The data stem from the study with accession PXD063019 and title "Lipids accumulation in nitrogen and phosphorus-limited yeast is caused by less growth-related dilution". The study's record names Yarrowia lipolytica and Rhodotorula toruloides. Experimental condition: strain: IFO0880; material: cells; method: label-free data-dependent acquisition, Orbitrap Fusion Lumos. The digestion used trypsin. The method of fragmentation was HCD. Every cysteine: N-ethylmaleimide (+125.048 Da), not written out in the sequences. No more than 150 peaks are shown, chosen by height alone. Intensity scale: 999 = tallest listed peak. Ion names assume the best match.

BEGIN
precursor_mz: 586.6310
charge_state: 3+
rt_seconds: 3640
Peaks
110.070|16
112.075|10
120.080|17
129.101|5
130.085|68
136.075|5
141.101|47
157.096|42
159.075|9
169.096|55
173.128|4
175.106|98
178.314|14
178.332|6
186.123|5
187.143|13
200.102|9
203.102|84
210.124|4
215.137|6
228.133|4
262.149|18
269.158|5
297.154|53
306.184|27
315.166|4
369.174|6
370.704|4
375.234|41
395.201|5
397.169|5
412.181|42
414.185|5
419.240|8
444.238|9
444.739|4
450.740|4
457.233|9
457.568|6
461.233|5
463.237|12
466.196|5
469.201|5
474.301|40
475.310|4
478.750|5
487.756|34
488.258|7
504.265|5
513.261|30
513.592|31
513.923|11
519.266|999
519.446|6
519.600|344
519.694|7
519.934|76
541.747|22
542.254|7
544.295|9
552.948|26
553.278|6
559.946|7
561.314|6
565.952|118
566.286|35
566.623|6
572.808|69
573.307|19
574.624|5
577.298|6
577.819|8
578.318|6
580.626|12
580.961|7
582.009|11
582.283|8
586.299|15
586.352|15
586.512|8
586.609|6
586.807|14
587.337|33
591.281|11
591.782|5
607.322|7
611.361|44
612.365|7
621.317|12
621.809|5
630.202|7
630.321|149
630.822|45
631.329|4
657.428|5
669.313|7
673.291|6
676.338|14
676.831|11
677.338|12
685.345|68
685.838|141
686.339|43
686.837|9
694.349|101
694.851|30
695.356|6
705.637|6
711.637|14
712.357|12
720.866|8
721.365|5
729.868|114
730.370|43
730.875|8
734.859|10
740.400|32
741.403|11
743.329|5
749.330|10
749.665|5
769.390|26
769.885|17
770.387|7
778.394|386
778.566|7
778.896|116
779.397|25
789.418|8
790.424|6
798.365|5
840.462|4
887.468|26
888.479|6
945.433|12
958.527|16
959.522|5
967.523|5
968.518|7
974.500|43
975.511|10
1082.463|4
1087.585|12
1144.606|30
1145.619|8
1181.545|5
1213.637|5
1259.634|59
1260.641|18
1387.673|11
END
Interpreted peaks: 110.070 [imm(H)] | 120.080 [imm(F)] | 141.101 [int(PA-CO)] | 169.096 [int(PA)] | 175.106 [a2+] | 200.102 [int(AQ)] | 203.102 [b2+] | 262.149 [y2+] | 297.154 [int(PAQ)] | 306.184 [y5++] | 370.704 [y6++] | 375.234 [y3+] | 412.181 [int(PAQN[+0.9840])] | 444.238 [y7++] | 444.739 [y7++ iso1] | 469.201 [int(PAQN[+0.9840]G)] | 474.301 [y4+] | 478.750 [y8-H2O++] | 487.756 [y8++] | 488.258 [y8++ iso1] | 519.266 [y14+++] | 519.600 [y14+++ iso1] | 519.934 [y14+++ iso2] | 544.295 [y9++] | 552.948 [y15+++] | 553.278 [y15+++ iso1] | 572.808 [y10++] | 573.307 [y10++ iso1] | 580.626 [precursor-H2O+++] | 580.961 [precursor-H2O+++ iso1] | 582.283 [int(PAQN[+0.9840]GL)] | 611.361 [y5+] | 612.365 [y5+ iso1] | 621.317 [y11-H2O++] | 621.809 [y11-NH3++] | 630.321 [y11++] | 630.822 [y11++ iso1] | 631.329 [y11++ iso2] | 685.345 [y12-H2O++] | 685.838 [y12-NH3++] | 686.339 [y12-NH3++ iso1] | 686.837 [y12-NH3++ iso2] | 694.349 [y12++] | 694.851 [y12++ iso1] | 695.356 [y12++ iso2] | 720.866 [y13-H2O++] | 721.365 [y13-H2O++ iso1] | 729.868 [y13++] | 730.370 [y13++ iso1] | 730.875 [y13++ iso2] | 740.400 [y6+] | 741.403 [y6+ iso1] | 769.390 [y14-H2O++] | 769.885 [y14-H2O++ iso1] | 770.387 [y14-H2O++ iso2] | 778.394 [y14++] | 778.896 [y14++ iso1] | 779.397 [y14++ iso2] | 887.468 [y7+] | 888.479 [y7+ iso1] | 974.500 [y8+] | 975.511 [y8+ iso1] | 1087.585 [y9+] | 1144.606 [y10+] | 1145.619 [y10+ iso1] | 1259.634 [y11+] | 1260.641 [y11+ iso1]
Sequences that fit:
* TTPAQN[+0.9840]GLSFEHVLSR | 99%
Mods: deamidation on N6
Chemical formula: C76H120N22O26
Intensity explained: 80%
Backbone bonds with an ion: 14 of 15
Observed mass: 1756.871 Da
Order taken from the database: S15-R16